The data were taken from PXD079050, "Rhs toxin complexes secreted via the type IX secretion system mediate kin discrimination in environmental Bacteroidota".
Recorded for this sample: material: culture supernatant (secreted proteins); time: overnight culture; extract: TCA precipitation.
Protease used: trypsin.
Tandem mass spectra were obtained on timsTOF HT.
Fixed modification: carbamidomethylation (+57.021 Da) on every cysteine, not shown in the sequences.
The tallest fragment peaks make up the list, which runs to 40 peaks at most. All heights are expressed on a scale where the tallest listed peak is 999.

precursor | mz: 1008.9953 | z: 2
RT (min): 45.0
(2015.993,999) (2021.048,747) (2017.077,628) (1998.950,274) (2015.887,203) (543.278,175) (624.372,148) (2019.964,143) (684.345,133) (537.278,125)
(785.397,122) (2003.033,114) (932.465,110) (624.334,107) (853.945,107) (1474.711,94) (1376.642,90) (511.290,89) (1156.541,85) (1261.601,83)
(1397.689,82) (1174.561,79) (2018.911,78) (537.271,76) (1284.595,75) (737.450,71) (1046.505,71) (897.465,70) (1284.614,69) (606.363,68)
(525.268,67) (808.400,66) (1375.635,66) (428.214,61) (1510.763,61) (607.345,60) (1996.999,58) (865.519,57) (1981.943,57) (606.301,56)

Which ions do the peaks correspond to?
y4 537.278, y5 +F 684.345, y6 +T 785.397, y7 +F 932.465, y8 +N 1046.505, y9 +Q 1174.561, y10 +S 1261.601, y11 +N 1375.635, y12 +V 1474.711, b5 543.278, y9-18 1156.541, b5-18 525.268, b6-18 624.334, y11 isotope 1376.642

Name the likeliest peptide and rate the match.
TVDNLVNSQNFTFYAQR (0.99)

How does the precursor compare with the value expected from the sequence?
From the calculated m/z, 1008.9923, an error of +2.9 ppm follows.

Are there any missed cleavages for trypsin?
Zero.

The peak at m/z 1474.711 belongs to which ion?
The m/z 1474.711 peak is y12, meaning the last 12 residues (VNSQNFTFYAQR), charge 1+.

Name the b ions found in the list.
b5.